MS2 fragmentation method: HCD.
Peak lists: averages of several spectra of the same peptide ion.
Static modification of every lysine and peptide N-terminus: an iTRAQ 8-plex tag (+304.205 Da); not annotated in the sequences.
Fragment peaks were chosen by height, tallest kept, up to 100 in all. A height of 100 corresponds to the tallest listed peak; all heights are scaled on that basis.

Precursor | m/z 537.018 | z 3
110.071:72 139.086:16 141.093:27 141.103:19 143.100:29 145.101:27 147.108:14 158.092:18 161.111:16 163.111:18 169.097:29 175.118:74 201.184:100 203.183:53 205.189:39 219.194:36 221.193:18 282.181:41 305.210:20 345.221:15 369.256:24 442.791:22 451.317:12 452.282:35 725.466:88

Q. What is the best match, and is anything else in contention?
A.
1. FKPALVAVR (prob. 99%)

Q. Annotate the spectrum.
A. 158.092 is y1-NH3+, 175.118 is y1+, 282.181 is int. PAL, 305.210 is cleaved tag, 345.221 is y3+, 442.791 is b2++, 452.282 is b1+, 725.466 is y7+